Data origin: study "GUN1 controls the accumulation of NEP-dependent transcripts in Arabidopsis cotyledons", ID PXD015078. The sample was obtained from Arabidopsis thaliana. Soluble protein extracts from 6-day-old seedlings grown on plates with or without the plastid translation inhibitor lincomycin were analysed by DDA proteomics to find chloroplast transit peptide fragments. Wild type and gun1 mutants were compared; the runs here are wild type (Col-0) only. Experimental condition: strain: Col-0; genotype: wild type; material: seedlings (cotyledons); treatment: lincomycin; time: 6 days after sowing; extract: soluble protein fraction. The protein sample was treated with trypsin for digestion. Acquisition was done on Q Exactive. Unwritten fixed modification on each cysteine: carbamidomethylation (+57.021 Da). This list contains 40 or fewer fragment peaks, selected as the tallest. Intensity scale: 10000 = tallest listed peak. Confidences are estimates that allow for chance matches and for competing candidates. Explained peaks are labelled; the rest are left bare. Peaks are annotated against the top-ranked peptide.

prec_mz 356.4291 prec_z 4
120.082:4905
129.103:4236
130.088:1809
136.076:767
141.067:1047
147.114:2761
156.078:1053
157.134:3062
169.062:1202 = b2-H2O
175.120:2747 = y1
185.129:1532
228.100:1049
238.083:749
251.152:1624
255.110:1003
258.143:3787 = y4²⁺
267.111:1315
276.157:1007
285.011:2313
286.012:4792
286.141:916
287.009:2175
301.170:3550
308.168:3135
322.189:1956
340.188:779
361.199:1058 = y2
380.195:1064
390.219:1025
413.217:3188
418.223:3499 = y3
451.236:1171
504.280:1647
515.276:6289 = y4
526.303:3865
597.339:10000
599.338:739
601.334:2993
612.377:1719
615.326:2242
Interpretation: EGNNDHKIPGWR, 90%
Mods: none
Formula: C61H91N21O19
Matched intensity: 19%
Backbone bonds with an ion: 4 of 11
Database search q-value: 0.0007
Order taken from the database: E1-I8